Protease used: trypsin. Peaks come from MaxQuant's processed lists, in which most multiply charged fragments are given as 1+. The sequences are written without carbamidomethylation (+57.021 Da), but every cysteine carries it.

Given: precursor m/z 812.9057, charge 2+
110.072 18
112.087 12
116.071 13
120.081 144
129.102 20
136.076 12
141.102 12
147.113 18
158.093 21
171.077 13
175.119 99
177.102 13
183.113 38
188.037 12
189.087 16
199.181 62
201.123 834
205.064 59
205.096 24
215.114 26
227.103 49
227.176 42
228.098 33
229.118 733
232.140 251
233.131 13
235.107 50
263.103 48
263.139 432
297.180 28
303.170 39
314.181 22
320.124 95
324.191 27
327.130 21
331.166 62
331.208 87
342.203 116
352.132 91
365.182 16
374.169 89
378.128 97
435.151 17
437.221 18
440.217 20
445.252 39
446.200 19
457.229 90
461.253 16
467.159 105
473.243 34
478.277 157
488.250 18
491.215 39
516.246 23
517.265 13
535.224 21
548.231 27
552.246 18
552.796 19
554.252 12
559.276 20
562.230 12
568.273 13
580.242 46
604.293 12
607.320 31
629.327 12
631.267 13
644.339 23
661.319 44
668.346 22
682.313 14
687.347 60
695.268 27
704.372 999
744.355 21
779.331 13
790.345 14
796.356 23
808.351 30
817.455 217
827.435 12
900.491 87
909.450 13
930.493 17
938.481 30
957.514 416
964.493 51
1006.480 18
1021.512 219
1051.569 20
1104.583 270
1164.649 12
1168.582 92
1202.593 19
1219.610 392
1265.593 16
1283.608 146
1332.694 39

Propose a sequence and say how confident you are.
1) DLIDFGM(+15.99)IPEFVGR (confidence 99%)

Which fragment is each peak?
112.087 is imm R-NH3, 120.081 is imm F, 158.093 is y1-NH3, 175.119 is y1, 177.102 is internal FG-CO, 199.181 is internal LI-CO, 201.123 is a2, 205.064 is internal GM(+15.99), 205.096 is internal FG, 215.114 is y2-NH3, 227.103 is internal PE, 227.176 is internal LI, 229.118 is b2, 232.140 is y2, 235.107 is internal DF-CO, 263.103 is internal DF, 314.181 is y3-NH3, 320.124 is internal DFG, 324.191 is b3-H2O, 331.208 is y3, 342.203 is b3, 352.132 is internal FGM(+15.99), 374.169 is internal PEF, 457.229 is b4, 461.253 is y4-NH3, 467.159 is internal DFGM(+15.99), 473.243 is internal PEFV, 478.277 is y4, 604.293 is b5, 607.320 is y5, 661.319 is b6, 687.347 is y6-NH3, 704.372 is y6, 744.355 is b7-CH4SO, 790.345 is b7-H2O, 808.351 is b7, 817.455 is y7, 900.491 is y8-CH4SO, 957.514 is y9-CH4SO, 964.493 is y8, 1021.512 is y9, 1104.583 is y10-CH4SO, 1168.582 is y10, 1219.610 is y11-CH4SO, 1265.593 is y11-H2O, 1283.608 is y11, 1332.694 is y12-CH4SO

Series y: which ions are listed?
y1, y2, y3, y4, y5, y6, y7, y8, y9, y10 and y11.

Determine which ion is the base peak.
mz=704.372; ion=y6; description=the last 6 residues (PEFVGR), charge 1+

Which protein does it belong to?
SFRICE_007347 (SFRICE_007347, A0A2H1V364, Spodoptera frugiperda), residues 427 to 440 (not unique: other genes encoding it, 2).

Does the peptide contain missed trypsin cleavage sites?
It has none.